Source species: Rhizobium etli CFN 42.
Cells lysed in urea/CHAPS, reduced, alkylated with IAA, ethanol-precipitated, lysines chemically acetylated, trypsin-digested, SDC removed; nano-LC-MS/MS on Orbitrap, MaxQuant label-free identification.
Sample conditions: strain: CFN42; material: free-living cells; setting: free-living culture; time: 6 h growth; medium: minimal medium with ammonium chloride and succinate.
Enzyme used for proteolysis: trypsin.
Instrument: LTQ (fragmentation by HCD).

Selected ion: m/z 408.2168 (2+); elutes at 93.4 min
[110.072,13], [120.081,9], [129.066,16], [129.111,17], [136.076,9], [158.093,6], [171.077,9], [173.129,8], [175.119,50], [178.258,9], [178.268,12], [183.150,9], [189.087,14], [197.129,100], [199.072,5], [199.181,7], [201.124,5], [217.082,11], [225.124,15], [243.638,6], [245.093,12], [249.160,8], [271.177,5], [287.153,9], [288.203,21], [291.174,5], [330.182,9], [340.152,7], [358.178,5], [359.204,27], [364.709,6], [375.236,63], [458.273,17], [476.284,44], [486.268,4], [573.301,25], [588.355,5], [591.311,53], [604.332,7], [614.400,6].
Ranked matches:
1) [Gln->pyro-Glu]-QIDTSLR [0.99]
Elemental formula: C34H58N10O13
Precursor error: +0.7 ppm
Explained intensity: 70%
Cleavages seen: 5 of 6
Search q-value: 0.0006
Protein match: ATP synthase subunit delta (atpH, Q2K3G7)
Location: 168-174
Protein's organism: Rhizobium etli
Residues whose order the peaks leave open: Q1-I2
Fragment annotation:
197.13: a2+
375.24: y3+
591.31: y5+
175.12: y1+
476.28: y4+
573.30: y5-H2O+
288.20: y2+
458.27: y4-H2O+
225.12: b2+
189.09: int(TS)
217.08: int(DT)
171.08: int(TS-H2O)
287.15: y5-H2O++
173.13: int(SL-CO)
340.15: b3+
158.09: y1-NH3+
201.12: int(SL)
271.18: y2-NH3+
199.07: int(DT-H2O)